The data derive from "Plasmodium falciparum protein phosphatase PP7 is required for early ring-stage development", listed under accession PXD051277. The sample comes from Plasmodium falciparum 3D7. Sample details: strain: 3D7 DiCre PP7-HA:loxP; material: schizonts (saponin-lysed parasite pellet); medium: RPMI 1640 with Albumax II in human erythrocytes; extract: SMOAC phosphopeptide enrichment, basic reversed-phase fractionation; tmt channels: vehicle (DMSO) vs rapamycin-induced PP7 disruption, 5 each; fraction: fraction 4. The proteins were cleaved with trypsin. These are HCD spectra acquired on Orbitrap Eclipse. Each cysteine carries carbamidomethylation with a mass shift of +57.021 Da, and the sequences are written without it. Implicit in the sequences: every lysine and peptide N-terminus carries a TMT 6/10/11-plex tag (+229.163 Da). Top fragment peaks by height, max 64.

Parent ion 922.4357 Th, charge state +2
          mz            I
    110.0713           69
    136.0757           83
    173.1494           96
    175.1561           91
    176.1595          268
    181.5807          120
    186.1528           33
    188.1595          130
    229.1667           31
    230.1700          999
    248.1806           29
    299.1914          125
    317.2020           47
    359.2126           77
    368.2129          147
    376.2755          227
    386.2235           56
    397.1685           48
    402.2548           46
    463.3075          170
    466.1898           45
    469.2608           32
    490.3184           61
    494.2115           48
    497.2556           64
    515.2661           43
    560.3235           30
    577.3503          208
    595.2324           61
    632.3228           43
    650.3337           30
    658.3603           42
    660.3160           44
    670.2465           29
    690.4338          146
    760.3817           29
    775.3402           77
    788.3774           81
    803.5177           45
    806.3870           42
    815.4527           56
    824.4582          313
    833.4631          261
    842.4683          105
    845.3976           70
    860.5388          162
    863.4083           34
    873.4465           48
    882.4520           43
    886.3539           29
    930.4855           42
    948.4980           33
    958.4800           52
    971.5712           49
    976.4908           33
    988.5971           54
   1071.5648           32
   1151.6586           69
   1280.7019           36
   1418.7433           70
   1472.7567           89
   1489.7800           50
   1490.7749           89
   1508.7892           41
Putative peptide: S(+79.97)S(+79.97)EYQGLLNSK
Conf.: leaning
Runners-up: S(+79.97)SEY(+79.97)QGLLNSK, doubtful
The peaks do not settle the modification site.
Species: Plasmodium falciparum
Observed mass: 1842.857 Da
Ions assigned under the best match:
136.0757,immonium Y
230.1700,cleaved tag
376.2755,y1
397.1685,b1
463.3075,y2
466.1898,b2-H3PO4
560.3235,y3-NH3
577.3503,y3
595.2324,b3-H3PO4
690.4338,y4
803.5177,y5
860.5388,y6
873.4465,p-H3PO4(2+)
886.3539,b5-H3PO4
971.5712,y7-NH3
988.5971,y7
1151.6586,y8
1280.7019,y9